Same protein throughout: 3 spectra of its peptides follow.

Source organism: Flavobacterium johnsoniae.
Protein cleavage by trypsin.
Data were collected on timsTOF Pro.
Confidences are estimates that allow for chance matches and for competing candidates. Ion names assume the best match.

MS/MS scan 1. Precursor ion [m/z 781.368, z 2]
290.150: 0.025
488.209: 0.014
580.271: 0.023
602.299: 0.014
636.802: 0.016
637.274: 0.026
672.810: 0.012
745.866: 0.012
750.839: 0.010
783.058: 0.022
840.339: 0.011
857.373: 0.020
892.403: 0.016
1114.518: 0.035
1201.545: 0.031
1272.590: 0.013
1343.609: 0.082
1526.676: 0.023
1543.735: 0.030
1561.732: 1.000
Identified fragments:
580.271 → y4
857.373 → y6 +NY
1114.518 → y8 +EK
1201.545 → y9 +S
1272.590 → y10 +A
636.802 → y10++
1343.609 → y11 +A
290.150 → b3 +AFA
840.339 → y6-NH3
1561.732 → precursor
Likeliest peptide: AFAASEKNYEFER - 0.99

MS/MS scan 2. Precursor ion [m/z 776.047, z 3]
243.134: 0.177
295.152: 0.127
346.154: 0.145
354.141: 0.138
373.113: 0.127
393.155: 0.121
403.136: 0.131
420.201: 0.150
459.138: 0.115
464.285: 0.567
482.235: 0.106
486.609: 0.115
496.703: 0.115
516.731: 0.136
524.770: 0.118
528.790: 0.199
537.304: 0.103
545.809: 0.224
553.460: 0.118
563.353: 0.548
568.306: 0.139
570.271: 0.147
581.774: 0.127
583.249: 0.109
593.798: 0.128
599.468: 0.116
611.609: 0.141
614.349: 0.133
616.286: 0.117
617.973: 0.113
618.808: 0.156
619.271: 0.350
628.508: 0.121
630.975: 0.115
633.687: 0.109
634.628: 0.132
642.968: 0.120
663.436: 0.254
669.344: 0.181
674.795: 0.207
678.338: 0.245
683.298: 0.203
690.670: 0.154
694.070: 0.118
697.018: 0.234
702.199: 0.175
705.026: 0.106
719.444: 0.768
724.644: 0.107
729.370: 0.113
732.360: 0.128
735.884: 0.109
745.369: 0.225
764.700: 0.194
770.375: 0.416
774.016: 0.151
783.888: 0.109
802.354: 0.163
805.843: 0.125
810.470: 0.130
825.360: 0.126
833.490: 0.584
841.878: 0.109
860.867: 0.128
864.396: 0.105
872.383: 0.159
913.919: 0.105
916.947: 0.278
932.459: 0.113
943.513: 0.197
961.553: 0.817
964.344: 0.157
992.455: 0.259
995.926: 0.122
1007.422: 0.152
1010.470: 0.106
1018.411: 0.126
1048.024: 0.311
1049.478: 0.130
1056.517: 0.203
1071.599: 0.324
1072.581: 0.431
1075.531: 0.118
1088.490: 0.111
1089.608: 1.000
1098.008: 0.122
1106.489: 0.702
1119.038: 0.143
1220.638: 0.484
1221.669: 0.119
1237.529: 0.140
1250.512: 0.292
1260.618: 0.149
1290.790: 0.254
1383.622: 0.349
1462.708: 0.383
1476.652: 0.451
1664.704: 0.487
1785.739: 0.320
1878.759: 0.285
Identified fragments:
464.285 → y4
563.353 → y5 +V
719.444 → y7 +GV
833.490 → y8 +N
961.553 → y9 +Q
1089.608 → y10 +Q
1220.638 → y11 +M
1056.517 → y19++
864.396 → b7
992.455 → b8 +Q
1049.478 → b9 +G
1106.489 → b10 +G
1237.529 → b11 +M
619.271 → b11++
683.298 → b12++ +Q
1664.704 → b15 +QNG
1072.581 → y10-NH3
1260.618 → y12-NH3
916.947 → y17-NH3++
1048.024 → y19-NH3++
516.731 → b9-NH3++
1088.490 → b10-H2O
674.795 → b12-NH3++
770.375 → precursor-NH3+++
Likeliest peptide: VDYVHSYQGGMQQNGVVFGLK - 0.99

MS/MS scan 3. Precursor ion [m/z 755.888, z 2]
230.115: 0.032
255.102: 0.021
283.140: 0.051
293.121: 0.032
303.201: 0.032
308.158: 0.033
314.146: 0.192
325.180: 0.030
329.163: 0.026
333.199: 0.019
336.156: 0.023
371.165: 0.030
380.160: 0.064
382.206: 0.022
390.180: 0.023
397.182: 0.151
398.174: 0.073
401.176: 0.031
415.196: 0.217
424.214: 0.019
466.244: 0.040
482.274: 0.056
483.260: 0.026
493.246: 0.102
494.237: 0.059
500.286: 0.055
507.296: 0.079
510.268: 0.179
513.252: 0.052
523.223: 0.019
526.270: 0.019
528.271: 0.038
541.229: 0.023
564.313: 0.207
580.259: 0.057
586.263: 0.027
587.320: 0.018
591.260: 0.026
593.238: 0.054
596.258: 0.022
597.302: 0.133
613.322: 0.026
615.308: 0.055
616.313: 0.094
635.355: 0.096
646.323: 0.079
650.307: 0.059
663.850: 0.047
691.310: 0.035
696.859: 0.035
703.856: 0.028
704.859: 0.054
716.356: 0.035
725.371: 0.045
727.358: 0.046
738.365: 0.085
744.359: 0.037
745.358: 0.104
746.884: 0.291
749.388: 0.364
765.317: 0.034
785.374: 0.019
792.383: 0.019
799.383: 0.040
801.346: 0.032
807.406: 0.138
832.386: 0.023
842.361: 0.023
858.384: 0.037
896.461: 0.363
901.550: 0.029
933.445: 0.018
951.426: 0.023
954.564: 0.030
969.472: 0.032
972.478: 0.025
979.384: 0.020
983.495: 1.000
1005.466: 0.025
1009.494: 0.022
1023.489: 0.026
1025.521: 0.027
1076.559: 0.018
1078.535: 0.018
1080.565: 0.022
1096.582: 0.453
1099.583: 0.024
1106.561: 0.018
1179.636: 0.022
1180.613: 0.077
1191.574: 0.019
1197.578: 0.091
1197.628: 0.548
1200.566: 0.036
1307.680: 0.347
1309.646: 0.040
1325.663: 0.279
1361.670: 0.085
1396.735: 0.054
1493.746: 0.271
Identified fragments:
303.201 → y3 +GVK
507.296 → y5 +GF
564.313 → y6 +G
635.355 → y7 +A
749.388 → y8 +N
896.461 → y9 +F
983.495 → y10 +S
1096.582 → y11 +L
1197.628 → y12 +T
1325.663 → y13 +Q
1396.735 → y14 +A
314.146 → b3 +NAQ
415.196 → b4 +T
528.271 → b5 +L
615.308 → b6 +S
1179.636 → y12-H2O
1180.613 → y12-NH3
1307.680 → y13-H2O
397.182 → b4-H2O
398.174 → b4-NH3
510.268 → b5-H2O
597.302 → b6-H2O
744.359 → b7-H2O
745.358 → b7-NH3
500.286 → a5
746.884 → precursor-H2O++
230.115 → QT internal
390.180 → FNAG internal
Likeliest peptide: NAQTLSFNAGGFGVK - 0.99

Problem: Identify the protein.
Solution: CarboxypepD_reg-like domain-containing protein (SAMN05444388_103111, A0A1M5KKC6).

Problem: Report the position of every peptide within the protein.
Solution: NAQTLSFNAGGFGVK (325-339), AFAASEKNYEFER (658-670), VDYVHSYQGGMQQNGVVFGLK (803-823).

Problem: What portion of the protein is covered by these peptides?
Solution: They cover 49 of 829 residues (6%).